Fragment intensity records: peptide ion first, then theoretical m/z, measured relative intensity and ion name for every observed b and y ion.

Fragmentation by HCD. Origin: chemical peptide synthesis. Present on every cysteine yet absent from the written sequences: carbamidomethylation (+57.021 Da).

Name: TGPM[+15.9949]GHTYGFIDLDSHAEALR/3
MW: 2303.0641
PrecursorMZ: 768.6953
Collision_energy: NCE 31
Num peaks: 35
159.076 16 b2
175.119 56 y1
256.129 18 b3
280.164 6 y5^2
288.203 12 y2
348.693 53 y6^2
359.240 25 y3
392.209 55 y7^2
403.165 8 b4
449.723 29 y8^2
459.692 8 b9^2
488.283 31 y4
506.265 51 y9^2
559.320 100 y5
563.778 29 y10^2
589.769 8 b11^2
620.320 12 y11^2
647.282 19 b12^2
693.854 6 y12^2
696.379 45 y6
698.293 9 b7
722.365 25 y13^2
783.411 68 y7
803.897 21 y14^2
854.420 17 y15^2
898.438 73 y8
922.950 18 y16^2
951.461 17 y17^2
1011.522 38 y9
1065.446 31 b10
1126.549 71 y10
1178.530 10 b11
1239.633 22 y11
1293.557 16 b12
1443.723 9 y13

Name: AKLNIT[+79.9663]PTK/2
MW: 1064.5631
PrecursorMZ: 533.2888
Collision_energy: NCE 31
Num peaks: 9
147.113 43 y1
200.139 73 b2
248.160 33 y2
313.223 19 b3
345.213 70 y3
497.770 24 y8^2
540.350 9 b5
753.354 40 y6
866.438 100 y7

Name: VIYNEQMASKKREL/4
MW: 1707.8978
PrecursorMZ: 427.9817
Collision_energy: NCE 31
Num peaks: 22
132.102 8 y1
213.160 43 b2
337.221 7 y5^2
376.223 11 b3
380.737 26 y6^2
416.256 60 y7^2
417.246 13 y3
445.235 4 y11^3
481.776 100 y8^2
490.266 9 b4
499.589 6 y12^3
537.284 61 y13^3
545.341 24 y4
545.805 25 y9^2
610.327 32 y10^2
619.309 11 b5
667.348 67 y11^2
673.436 12 y5
748.880 24 y12^2
760.468 25 y6
831.505 15 y7
962.545 6 y8

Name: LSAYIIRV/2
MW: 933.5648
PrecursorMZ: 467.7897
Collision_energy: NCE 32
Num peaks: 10
201.123 23 b2
272.160 4 b3
274.187 7 y2
332.213 3 y5^2
387.271 25 y3
435.224 5 b4
500.355 54 y4
663.419 62 y5
734.456 100 y6
821.488 100 y7